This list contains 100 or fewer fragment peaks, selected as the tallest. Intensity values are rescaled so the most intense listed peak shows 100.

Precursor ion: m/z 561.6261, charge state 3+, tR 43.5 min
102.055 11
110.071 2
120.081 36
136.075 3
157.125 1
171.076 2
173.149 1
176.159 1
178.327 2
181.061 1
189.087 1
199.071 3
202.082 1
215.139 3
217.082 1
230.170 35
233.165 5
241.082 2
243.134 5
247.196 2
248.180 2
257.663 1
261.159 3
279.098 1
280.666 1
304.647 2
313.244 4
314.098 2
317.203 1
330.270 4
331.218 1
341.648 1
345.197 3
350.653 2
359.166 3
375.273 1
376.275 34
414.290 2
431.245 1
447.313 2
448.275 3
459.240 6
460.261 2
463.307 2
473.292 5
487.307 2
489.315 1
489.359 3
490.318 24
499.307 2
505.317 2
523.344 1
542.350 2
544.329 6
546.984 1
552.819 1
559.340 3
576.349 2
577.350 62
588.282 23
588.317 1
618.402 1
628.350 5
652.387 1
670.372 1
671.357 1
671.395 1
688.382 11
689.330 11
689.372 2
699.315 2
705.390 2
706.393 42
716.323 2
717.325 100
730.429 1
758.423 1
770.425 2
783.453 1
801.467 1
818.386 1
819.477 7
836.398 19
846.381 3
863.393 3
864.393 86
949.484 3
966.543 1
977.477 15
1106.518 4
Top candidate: [TMT6plex]-DNEEFLESNK[TMT6plex]
Confidence: 0.99
Mods: a TMT 6/10/11-plex tag on the N-terminus and a TMT 6/10/11-plex tag on K10 | Precursor error: -0.0 ppm | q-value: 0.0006 | From protein: Ceruloplasmin (Cp, Q61147) | Species: Mus musculus | Measured neutral mass: 1681.856 Da | Residues whose order the peaks leave open: none
Ion assignments:
- Imm-E, 102.055
- Imm-F, 120.081
- int ES-CO, 189.087
- int ES-H2O, 199.071
- int SN, 202.082
- int LE-CO, 215.139
- int ES, 217.082
- cleaved tag, 230.170
- int FL-CO, 233.165
- int LE, 243.134
- int FL, 261.159
- y3-NH3 2+, 280.666
- a1, 317.203
- b1, 345.197
- y1, 376.275
- a2, 431.245
- b2, 459.240
- y2-NH3, 473.292
- y2, 490.318
- y3-H2O, 559.340
- y3, 577.350
- b3, 588.282
- y4-H2O, 688.382
- a4, 689.330
- y4-NH3, 689.372
- b4-H2O, 699.315
- y4, 706.393
- b4, 717.325
- y5-H2O, 801.467
- y5, 819.477
- a5, 836.398
- b5-H2O, 846.381
- b5, 864.393
- a6, 949.484
- y6, 966.543
- b6, 977.477
- b7, 1106.518

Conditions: The sample derives from Mus musculus. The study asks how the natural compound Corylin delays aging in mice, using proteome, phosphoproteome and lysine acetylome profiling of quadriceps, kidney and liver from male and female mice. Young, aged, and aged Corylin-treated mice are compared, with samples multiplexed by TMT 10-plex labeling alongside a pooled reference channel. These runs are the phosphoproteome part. Conditions of this sample: strain: C57BL/6J; material: quadriceps muscle; extract: TiO2 phosphopeptide enrichment (acetyl-lysine flow-through); sex: female; mixed groups: young, aged, aged + Corylin, pooled reference. Protease used: trypsin. Recorded on Orbitrap Fusion Lumos.